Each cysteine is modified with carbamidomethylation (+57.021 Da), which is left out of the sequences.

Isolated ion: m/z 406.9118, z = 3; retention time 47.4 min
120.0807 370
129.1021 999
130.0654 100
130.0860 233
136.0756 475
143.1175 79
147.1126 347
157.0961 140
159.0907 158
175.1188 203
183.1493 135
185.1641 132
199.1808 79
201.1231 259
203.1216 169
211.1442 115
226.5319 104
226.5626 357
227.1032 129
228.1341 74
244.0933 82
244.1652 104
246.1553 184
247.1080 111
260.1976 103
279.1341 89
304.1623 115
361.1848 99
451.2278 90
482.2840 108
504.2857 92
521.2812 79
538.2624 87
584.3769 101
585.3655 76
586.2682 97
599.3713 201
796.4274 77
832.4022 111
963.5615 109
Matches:
* VGVGGLHPEIIK | 90%
PTMs: none; Formula: C56H95N15O15; Precursor mass error: +0.3 ppm; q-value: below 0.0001; Protein's organism: Fervidobacterium pennivorans; Specificity: one end was not made by the enzyme; Order not shown by the fragments: V1-G2, G4-H7, P8-I10
Peaks accounted for:
120.0807 370 unknown
129.1021 999 a2
130.0654 100 unknown
130.0860 233 y1-17
136.0756 475 unknown
143.1175 79 unknown
147.1126 347 y1
157.0961 140 b2
159.0907 158 unknown
175.1188 203 unknown
183.1493 135 unknown
185.1641 132 unknown
199.1808 79 unknown
201.1231 259 unknown
203.1216 169 unknown
211.1442 115 unknown
226.5319 104 unknown
226.5626 357 unknown
227.1032 129 unknown
228.1341 74 int GGL
244.0933 82 unknown
244.1652 104 unknown
246.1553 184 unknown
247.1080 111 unknown
260.1976 103 y2
279.1341 89 unknown
304.1623 115 unknown
361.1848 99 unknown
451.2278 90 unknown
482.2840 108 y9^2
504.2857 92 unknown
521.2812 79 unknown
538.2624 87 unknown
584.3769 101 unknown
585.3655 76 unknown
586.2682 97 unknown
599.3713 201 y5
796.4274 77 unknown
832.4022 111 unknown
963.5615 109 y9

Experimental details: Sample source (organism): Fervidobacterium pennivorans DSM 9078. Sample details: strain: DSM 9078; genome: CP003260. Digested with trypsin. The data come from Orbitrap Exploris 480.